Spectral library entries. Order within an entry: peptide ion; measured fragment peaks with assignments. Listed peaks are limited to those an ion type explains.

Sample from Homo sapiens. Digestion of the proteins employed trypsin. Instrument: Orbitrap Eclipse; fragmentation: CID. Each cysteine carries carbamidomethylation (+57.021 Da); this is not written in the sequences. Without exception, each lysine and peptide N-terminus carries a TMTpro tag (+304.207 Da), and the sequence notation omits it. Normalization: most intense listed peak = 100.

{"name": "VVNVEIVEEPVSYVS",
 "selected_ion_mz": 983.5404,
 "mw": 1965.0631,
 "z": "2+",
 "mz": [546.286,651.342,716.474,958.576,1008.504,1057.652,1121.565,1186.705,1250.610,1315.767,1511.870],
 "intensity": [13,50,8,43,21,37,8,34,8,100,12],
 "ann": ["int(PVSYV)","y6","b4","b6","y9","b7","y10","b8","y11","b9","b11"]}
Confidence: 99%

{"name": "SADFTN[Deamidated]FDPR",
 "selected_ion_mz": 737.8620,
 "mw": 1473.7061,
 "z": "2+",
 "mz": [272.165,534.261,750.363,897.402,941.459,1088.521,1203.542],
 "intensity": [31,3,4,5,9,1,100],
 "ann": ["y2","y4","y6","y7","b6","b7","b8"]}
Confidence: 95%